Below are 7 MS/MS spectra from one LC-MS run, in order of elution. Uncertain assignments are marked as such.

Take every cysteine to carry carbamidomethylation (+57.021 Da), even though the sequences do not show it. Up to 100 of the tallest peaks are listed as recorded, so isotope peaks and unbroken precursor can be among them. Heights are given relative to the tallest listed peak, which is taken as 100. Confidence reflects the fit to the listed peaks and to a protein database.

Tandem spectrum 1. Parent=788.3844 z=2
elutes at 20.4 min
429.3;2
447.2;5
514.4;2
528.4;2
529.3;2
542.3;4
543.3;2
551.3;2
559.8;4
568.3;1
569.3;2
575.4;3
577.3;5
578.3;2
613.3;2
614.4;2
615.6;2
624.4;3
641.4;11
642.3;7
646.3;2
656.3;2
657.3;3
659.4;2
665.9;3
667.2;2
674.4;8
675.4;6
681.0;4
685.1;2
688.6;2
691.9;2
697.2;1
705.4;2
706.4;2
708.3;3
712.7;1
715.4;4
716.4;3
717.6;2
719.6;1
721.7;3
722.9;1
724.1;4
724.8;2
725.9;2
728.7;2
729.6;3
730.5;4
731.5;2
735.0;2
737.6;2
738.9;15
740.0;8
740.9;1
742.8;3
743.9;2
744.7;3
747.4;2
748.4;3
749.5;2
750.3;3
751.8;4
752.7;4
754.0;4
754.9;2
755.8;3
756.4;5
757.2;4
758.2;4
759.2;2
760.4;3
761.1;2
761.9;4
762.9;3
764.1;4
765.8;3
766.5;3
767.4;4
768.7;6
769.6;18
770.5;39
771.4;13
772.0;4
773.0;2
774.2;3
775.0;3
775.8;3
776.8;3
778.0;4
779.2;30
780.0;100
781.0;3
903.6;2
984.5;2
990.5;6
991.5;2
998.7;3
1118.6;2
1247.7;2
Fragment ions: 447.2 is y4 | 575.4 is y5 +K | 646.3 is y6 +A | 990.5 is y9 +SEQ | 1118.6 is y10 +Q | 756.4 is y7-18 | 984.5 is b9-17 | 779.2 is parent-18^2 | 991.5 is y9 iso1
Match: QSIEQSEQAKGNEK
How sure: 0.99
Runners-up: none found
Share of listed intensity explained: 11%
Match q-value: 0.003
From protein: 14-3-3-like protein (erb14, Q7X7A7)
Organism: Chlamydomonas reinhardtii

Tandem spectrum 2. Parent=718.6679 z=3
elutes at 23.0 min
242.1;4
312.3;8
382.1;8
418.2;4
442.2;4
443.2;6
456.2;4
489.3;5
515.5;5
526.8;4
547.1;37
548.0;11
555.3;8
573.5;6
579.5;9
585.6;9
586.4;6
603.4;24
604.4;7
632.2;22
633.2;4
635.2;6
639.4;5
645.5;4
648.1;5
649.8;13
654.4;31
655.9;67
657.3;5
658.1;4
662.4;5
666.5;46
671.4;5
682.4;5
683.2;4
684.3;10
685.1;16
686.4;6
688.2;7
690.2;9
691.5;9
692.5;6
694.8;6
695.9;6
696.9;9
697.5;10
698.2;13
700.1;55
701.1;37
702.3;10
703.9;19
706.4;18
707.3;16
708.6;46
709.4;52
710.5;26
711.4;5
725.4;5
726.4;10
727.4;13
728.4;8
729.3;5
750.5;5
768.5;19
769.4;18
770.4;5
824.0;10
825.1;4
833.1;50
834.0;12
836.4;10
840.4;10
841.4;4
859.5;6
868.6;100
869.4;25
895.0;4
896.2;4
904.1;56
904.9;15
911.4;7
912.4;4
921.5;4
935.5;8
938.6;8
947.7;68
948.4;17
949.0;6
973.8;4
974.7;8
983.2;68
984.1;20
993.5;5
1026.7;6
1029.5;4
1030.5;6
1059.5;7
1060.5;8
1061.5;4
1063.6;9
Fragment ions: 312.3 is y2 +HR | 555.3 is y4 +QD | 840.4 is y7 +ADV | 911.4 is y8 +A | 703.9 is y13^2 | 768.5 is y14^2 +E | 833.1 is y15^2 +E | 868.6 is y16^2 +A | 579.5 is y16^3 | 904.1 is y17^2 +A | 947.7 is y18^2 +S | 632.2 is y18^3 | 983.2 is y19^2 +A | 655.9 is y19^3 | 1026.7 is y20^2 +S | 418.2 is b5 | 489.3 is b6 +A | 657.3 is b14^2 | 750.5 is b16^2 +AD | 921.5 is b19^2 +VQD | 824.0 is y15-18^2 | 242.1 is b3-18 | 654.4 is y5 or y12^2 | 841.4 is y7 iso1 | 912.4 is y8 iso1
Match: TSASAAEEVHSTAAADVQDHR with an M+1 precursor
How sure: 0.99
Runners-up: none found
Share of listed intensity explained: 41%
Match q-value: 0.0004
From protein: Uncharacterized protein (CHLRE_07g354600v5, A0A2K3DLI6)
Organism: Chlamydomonas reinhardtii

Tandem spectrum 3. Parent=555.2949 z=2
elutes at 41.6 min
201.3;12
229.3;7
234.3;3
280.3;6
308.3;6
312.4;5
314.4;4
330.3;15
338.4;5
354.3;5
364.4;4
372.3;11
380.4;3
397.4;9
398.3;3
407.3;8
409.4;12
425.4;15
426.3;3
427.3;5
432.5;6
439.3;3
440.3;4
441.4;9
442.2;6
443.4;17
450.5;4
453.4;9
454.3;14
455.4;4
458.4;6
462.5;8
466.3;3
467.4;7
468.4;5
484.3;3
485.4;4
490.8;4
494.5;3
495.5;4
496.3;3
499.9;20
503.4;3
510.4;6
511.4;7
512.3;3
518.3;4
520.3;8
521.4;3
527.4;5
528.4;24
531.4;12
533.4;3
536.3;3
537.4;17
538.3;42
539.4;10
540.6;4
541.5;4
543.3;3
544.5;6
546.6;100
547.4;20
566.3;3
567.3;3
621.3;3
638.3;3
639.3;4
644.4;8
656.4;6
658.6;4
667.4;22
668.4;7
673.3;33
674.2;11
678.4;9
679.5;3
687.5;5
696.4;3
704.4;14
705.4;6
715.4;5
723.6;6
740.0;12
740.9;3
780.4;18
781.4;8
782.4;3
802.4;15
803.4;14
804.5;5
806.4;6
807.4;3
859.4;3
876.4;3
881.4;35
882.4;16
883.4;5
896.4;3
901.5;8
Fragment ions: 234.3 is y2 +SK | 397.4 is y3 +Y | 454.3 is y4 +G | 667.4 is y6 +NV | 780.4 is y7 +L | 881.4 is y8 +T | 441.4 is y8^2 | 229.3 is b2 +DL | 330.3 is b3 +T | 443.4 is b4 +L | 656.4 is b6 +NV | 876.4 is b8 +GY | 425.4 is b4-18 | 638.3 is b6-18 | 639.3 is b6-17 | 696.4 is b7-17 | 859.4 is b8-17 | 201.3 is a2 | 546.6 is parent-18^2 | 398.3 is y3 iso1 | 426.3 is b4-18 iso1 | 455.4 is y4 iso1 | 668.4 is y6 iso1 | 781.4 is y7 iso1 | 882.4 is y8 iso1
Match: DLTLNVGYSK
How sure: 0.99
Runners-up: none found
Share of listed intensity explained: 38%
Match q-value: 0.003
From protein: Large ribosomal subunit protein uL6 alpha-beta domain-containing protein (CHLRE_09g415950v5, A8J503)
Organism: Chlamydomonas reinhardtii

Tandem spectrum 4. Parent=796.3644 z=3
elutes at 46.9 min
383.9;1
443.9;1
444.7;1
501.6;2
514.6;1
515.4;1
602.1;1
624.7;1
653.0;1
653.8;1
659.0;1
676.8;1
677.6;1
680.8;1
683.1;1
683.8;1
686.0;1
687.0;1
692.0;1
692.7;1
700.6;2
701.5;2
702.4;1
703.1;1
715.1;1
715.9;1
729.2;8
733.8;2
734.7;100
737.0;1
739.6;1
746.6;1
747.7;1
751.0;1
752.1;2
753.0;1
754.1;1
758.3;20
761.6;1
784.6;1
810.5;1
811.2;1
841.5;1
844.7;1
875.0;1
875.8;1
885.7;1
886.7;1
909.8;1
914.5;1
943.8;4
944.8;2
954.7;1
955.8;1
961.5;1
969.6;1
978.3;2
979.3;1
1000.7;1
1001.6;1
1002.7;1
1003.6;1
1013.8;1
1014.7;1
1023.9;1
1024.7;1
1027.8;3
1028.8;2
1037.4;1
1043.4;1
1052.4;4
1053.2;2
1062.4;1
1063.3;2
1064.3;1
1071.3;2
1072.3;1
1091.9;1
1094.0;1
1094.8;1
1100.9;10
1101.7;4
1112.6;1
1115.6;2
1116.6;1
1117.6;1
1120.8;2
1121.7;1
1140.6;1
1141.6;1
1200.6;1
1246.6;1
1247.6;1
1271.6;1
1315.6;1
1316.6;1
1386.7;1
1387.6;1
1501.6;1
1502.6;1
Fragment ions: 943.8 is y15^2 | 1052.4 is y17^2 +GC | 1100.9 is y18^2 +P | 1027.8 is b9 | 1071.3 is b18^2 | 1120.8 is b19^2 +V | 1028.8 is b9 iso1
Match: DAPGCHEFLLMDDGKWMHVK with an M+1 precursor
How sure: 0.90
Runners-up: none found
Share of listed intensity explained: 12%
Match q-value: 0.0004

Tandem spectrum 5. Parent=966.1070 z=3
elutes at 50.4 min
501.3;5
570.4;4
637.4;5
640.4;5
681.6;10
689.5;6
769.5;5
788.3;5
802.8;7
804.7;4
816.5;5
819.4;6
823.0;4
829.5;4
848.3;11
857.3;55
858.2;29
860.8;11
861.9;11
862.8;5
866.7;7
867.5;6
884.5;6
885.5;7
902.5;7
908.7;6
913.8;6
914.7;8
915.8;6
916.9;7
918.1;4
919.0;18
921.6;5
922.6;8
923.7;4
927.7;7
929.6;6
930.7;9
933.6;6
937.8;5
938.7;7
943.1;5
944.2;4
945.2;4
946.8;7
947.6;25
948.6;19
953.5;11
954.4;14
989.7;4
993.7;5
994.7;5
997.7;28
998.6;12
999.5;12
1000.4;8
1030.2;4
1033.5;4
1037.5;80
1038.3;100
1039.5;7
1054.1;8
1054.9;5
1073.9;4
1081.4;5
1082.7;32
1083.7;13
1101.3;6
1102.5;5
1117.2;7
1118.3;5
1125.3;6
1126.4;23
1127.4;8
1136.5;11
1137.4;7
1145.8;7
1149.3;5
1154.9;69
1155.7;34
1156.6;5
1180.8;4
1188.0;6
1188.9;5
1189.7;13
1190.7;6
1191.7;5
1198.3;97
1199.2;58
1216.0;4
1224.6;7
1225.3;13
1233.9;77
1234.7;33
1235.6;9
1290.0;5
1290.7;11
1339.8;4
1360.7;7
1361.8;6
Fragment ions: 954.4 is y15^2 | 997.7 is y16^2 +S | 1082.7 is y18^2 +GI | 1126.4 is y19^2 +S | 1154.9 is y20^2 +G | 1198.3 is y21^2 +S | 1233.9 is y22^2 +A | 501.3 is b6 | 860.8 is y13^2 or y23^3
Match: DGGSLASGSGISADIQHFYMECPRPDK with an M+1 precursor
How sure: 0.90
Runners-up: DGGSLASGSGISADIQ[Deamidated]HFYMECPRPDK, 0.10
The 1 Da shift has two readings: isotope or deamidation.
Share of listed intensity explained: 27%
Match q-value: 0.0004
From protein: RNA helicase (CHLRE_12g526850v5, A0A2K3D4J1)
Organism: Chlamydomonas reinhardtii

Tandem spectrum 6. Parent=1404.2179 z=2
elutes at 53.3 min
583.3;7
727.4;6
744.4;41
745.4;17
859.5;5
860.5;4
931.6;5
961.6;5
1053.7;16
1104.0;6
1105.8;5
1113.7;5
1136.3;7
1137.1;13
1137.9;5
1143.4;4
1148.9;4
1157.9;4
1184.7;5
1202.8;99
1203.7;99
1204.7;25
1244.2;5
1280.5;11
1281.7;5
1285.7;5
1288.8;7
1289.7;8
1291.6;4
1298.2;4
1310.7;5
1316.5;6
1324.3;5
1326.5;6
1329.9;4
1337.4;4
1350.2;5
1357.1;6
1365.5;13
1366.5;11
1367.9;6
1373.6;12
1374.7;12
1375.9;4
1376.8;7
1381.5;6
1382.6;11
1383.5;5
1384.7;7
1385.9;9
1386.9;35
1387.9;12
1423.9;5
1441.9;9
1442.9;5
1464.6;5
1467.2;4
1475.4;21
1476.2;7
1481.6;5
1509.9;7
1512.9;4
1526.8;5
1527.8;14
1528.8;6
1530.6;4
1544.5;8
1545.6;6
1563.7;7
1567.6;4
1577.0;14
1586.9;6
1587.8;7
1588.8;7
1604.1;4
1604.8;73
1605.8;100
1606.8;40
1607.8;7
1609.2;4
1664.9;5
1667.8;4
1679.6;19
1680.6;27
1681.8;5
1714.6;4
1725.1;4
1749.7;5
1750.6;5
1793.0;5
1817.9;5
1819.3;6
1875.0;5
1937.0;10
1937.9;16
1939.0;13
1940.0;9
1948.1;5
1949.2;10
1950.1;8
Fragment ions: 744.4 is y6 | 859.5 is y7 +D | 1384.7 is y11 | 1441.9 is y12 +G | 1604.8 is y13 +Y | 583.3 is b5 | 1202.8 is b12 | 1948.1 is b18 | 727.4 is y6-17 | 1587.8 is y13-17 | 1184.7 is b12-18 | 745.4 is y6 iso1 | 1442.9 is y12 iso1 | 1588.8 is y13-17 iso1
Match: VTIIRPPGVGPDYGPWIEDIHFDGR with an M+1 precursor
How sure: 0.85
Runners-up: none found
Share of listed intensity explained: 25%
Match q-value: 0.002
From protein: Uncharacterized protein (CHLRE_17g708750v5, A0A2K3CPG2)
Organism: Chlamydomonas reinhardtii

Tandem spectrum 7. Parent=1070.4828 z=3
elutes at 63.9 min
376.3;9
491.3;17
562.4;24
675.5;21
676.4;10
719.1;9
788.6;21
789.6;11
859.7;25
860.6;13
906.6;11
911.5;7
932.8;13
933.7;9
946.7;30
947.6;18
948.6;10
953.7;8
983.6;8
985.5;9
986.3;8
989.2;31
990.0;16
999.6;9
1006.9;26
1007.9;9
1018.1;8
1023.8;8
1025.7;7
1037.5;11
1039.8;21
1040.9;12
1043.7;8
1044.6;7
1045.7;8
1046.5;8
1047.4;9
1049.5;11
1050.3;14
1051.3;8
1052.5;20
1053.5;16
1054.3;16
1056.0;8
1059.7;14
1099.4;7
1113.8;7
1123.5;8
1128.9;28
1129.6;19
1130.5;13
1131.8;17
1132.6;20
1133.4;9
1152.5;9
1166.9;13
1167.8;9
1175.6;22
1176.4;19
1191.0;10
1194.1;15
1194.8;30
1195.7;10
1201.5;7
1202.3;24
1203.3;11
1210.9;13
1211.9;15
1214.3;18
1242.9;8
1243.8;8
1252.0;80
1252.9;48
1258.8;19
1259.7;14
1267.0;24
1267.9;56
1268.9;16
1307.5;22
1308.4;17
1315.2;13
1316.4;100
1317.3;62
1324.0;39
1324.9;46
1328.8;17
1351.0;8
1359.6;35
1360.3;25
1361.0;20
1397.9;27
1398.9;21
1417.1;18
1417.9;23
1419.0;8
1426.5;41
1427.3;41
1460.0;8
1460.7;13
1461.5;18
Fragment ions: 719.1 is y13^2 | 1128.9 is y20^2 | 1194.1 is y21^2 +M | 1252.0 is y22^2 +D | 1316.4 is y23^2 +E | 1397.9 is y24^2 +Y | 1426.5 is y25^2 +G | 989.2 is y26^3 +L | 1050.3 is b9-18 | 1460.0 is b26-18^2 | 985.5 is y8-18 or b18-18^2 | 1051.3 is b9-18 iso1
Match: EDLGYEDMDEFEDALGGTFADFLDKLPR with an M+1 precursor
How sure: 0.75
Runners-up: none found

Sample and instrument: The sample was taken from Chlamydomonas reinhardtii. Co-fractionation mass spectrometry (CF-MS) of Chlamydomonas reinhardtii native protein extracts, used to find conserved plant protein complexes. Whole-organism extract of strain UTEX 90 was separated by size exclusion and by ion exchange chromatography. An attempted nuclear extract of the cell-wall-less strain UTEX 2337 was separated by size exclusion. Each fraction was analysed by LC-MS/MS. Conditions of this sample: run type: fraction series; material: whole cells; fraction: 50. The proteins underwent trypsin digestion. These are CID spectra. Low-resolution MS/MS; allow 0.5 m/z on fragment masses.